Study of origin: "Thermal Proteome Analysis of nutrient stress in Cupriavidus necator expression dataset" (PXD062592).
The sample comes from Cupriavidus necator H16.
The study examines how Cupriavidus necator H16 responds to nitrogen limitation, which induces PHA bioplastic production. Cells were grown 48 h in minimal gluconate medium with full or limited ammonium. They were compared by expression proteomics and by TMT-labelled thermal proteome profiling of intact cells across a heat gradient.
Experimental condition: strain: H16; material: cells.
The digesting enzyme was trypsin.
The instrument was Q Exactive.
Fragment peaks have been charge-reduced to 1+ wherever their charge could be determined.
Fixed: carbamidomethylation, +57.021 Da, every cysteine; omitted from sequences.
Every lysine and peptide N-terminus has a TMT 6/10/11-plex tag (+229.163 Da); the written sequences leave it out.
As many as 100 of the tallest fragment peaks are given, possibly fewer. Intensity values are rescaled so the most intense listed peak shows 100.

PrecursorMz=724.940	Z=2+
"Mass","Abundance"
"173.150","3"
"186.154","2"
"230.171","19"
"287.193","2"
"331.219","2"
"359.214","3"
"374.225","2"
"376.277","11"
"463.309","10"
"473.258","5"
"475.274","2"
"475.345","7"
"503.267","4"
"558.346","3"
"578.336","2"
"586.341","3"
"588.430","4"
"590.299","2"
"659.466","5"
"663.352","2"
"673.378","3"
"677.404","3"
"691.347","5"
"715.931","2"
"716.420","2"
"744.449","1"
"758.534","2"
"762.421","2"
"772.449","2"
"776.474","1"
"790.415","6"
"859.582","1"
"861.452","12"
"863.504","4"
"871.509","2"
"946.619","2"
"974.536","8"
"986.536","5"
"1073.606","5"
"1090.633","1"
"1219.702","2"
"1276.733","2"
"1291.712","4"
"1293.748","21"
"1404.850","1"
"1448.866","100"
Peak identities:
y(1) +K 376.277
y(2) +V 475.345
y(3) +I 588.430
y(4) +A 659.466
y(5) +V 758.534
y(6) +T 859.582
y(7) +S 946.619
b(1) +G 287.193
b(2) +S 374.225
b(3) +E 503.267
b(4) +S 590.299
b(5) +T 691.347
b(6) +V 790.415
b(7) +A 861.452
b(8) +I 974.536
b(9) +V 1073.606
a(3) 475.274
a(5) 663.352
a(6) 762.421
precursor-H2O 2+ 715.931
precursor 1448.866
whole tag 230.171
Putative IDs:
1) GSESTVAIVK (99%)
Modifications: only the fixed ones
Molecular formula: C58[13C]8H115N13[15N]2O20
Theoretical neutral mass: 1447.8652 Da
Matched intensity: 70%
Bond coverage: 9 of 9
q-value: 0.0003
From protein: Phasin (phaP1, Q0KBV4)
Position in protein: 126-135
Taxon: Cupriavidus necator
Precursor neutral mass: 1447.865 Da
Termini: one end was not made by the enzyme
Stretches of unproven order: none